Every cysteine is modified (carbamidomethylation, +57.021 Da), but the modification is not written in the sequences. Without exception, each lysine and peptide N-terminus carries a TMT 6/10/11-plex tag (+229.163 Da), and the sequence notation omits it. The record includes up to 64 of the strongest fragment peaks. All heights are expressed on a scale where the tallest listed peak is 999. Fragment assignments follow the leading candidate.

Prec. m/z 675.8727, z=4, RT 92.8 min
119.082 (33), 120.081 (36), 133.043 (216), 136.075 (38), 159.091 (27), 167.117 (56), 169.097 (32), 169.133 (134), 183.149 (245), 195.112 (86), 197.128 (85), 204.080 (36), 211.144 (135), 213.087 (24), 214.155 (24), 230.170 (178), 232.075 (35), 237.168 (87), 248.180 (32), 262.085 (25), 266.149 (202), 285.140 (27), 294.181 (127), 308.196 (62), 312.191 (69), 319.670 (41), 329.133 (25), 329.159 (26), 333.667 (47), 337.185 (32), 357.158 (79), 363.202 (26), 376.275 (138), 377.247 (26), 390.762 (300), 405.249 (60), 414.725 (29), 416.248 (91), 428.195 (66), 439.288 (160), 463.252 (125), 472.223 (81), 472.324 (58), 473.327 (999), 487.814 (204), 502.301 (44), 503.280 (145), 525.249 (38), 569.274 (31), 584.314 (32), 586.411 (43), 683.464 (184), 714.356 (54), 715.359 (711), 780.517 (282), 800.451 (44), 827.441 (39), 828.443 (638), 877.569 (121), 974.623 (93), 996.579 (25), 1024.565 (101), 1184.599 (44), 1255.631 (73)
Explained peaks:
133.04 immonium C(cam)
159.09 immonium W
167.12 int PP-28
169.10 int AP
169.13 int PV-28
183.15 int LP-28
195.11 int PP
197.13 int PV
204.08 int CA-28
211.14 int LP
213.09 int PD
230.17 tag ion
232.08 int CA
237.17 y2^2
262.09 int TC
294.18 int PIT-18
308.20 int PPI
312.19 int PIT
357.16 int PVC
376.28 y1
390.76 y5^2
405.25 int PPPI
416.25 b1
428.20 int PVCA
439.29 y6^2
472.22 int PITC
473.33 y2
487.81 y7^2
502.30 int PPPPI
503.28 b2
525.25 int PVCAP
569.27 int PITCP
586.41 y3
683.46 y4
715.36 b4
780.52 y5
800.45 a5
828.44 b5
877.57 y6
974.62 y7
1024.57 b7
1184.60 b8
1255.63 b9
Sequence: WSPDLPVCAPITCPPPPIPK [0.99]
Chemical formula: C120[13C]8H200N26[15N]2O31S2 | Calculated mass: 2699.4585 Da | Backbone bonds with an ion: 14 of 19 | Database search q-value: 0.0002 | Protein's organism: Bos taurus | Neutral mass: 2699.462 Da

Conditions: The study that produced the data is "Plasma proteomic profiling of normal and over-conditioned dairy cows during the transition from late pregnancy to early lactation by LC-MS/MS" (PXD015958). Material from Bos taurus was analysed. Sample conditions: strain: Holstein; material: blood plasma. Digestion was done with trypsin. Instrument used: Q Exactive Plus.